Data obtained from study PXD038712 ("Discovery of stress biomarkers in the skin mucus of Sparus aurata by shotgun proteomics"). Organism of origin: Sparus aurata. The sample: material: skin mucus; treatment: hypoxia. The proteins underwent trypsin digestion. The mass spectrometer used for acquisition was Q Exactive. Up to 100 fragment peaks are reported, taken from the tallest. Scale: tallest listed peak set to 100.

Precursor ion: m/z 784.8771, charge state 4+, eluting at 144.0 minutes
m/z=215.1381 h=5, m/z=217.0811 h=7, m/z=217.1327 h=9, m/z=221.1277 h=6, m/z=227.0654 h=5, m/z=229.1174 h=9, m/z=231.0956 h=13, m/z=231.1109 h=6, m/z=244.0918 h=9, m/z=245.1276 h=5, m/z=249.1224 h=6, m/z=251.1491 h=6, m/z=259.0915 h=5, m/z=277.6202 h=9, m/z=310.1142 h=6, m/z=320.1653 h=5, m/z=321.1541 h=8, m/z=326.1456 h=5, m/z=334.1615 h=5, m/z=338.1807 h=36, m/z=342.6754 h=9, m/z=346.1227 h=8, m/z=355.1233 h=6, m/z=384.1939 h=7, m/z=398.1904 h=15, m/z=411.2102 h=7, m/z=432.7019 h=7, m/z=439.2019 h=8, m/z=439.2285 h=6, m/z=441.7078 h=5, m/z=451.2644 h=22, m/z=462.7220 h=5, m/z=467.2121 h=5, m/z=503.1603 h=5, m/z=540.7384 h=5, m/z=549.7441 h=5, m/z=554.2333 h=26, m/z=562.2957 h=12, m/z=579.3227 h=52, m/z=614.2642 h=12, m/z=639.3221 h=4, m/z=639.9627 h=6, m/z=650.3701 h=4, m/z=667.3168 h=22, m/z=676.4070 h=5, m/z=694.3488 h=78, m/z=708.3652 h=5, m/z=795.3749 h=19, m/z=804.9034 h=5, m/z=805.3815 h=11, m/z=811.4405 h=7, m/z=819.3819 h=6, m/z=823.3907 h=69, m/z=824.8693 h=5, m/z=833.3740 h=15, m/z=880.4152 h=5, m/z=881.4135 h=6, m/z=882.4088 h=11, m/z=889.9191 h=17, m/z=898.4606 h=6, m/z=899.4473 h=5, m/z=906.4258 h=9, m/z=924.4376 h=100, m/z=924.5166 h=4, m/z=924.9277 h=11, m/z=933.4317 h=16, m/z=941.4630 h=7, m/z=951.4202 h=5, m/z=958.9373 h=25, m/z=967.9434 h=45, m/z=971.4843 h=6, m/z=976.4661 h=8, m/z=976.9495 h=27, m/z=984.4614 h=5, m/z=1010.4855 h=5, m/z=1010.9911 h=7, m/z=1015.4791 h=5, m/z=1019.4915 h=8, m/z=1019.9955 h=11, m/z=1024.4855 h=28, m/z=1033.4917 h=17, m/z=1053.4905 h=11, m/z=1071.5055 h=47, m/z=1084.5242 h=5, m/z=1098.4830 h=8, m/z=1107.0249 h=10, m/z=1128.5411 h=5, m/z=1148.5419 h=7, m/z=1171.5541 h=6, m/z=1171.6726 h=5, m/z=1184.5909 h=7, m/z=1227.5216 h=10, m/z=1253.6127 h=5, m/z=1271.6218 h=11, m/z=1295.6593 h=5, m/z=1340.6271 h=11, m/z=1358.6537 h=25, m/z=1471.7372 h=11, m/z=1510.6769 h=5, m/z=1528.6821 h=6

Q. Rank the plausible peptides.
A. PFGHDLQSSEELSTHLSSLFTEDQIYR - confident

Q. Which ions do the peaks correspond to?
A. y7+ at 924.4376, y5+ at 694.3488, y6+ at 823.3907, y4+ at 579.3227, y8+ at 1071.5055, b18-H2O++ at 967.9434, y2+ at 338.1807, b19-H2O++ at 1024.4855, b18++ at 976.9495, b5+ at 554.2333, y11+ at 1358.6537, y3+ at 451.2644, b6+ at 667.3168, b7+ at 795.3749, b16++ at 889.9191, b19++ at 1033.4917, b17++ at 933.4317, b7++ at 398.1904, b15++ at 833.3740, int. TE at 231.0956, y4-NH3+ at 562.2957, b11++ at 614.2642, y8-H2O+ at 1053.4905, b8+ at 882.4088, b17-NH3++ at 924.9277, y12+ at 1471.7372, y10+ at 1271.6218, y6-H2O+ at 805.3815, y17++ at 1019.9955, b11+ at 1227.5216, b20++ at 1107.0249, b5++ at 277.6202, y7-H2O+ at 906.4258, int. DQ at 244.0918, int. DL at 229.1174, a2+ at 217.1327, y2-NH3+ at 321.1541, int. SEE at 346.1227, b10+ at 1098.4830, y17-H2O++ at 1010.9911, int. SE at 217.0811, y9+ at 1184.5909, b21-H2O++ at 1148.5419, b8-H2O++ at 432.7019, int. LSTH at 439.2285, int. HL at 251.1491, int. FT at 249.1224, b14+ at 1528.6821, int. GHD at 310.1142, int. FT-CO at 221.1277, int. FT-H2O at 231.1109, y20++ at 1171.5541, b15-NH3++ at 824.8693, b6++ at 334.1615, b10++ at 549.7441, b9-H2O+ at 951.4202, y7++ at 462.7220, y10-H2O+ at 1253.6127, b14-H2O+ at 1510.6769, b10-H2O++ at 540.7384, y13++ at 804.9034, int. EE at 259.0915, b8++ at 441.7078, b2+ at 245.1276, y18++ at 1084.5242, int. STH at 326.1456, a6+ at 639.3221

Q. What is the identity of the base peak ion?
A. What appears at m/z 924.4376 is y7+, namely the last 7 residues (TEDQIYR), charge 1+.

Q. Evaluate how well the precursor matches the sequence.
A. Calculated m/z 784.8769 implies an error of +0.2 ppm.

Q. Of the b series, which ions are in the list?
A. b2, b5, b6, b7, b8, b10, b11, b14, b15, b16, b17, b18, b19 and b20.

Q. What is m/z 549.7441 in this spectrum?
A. The ion b10++ accounts for m/z 549.7441: the first 10 residues (PFGHDLQSSE), charge 2+.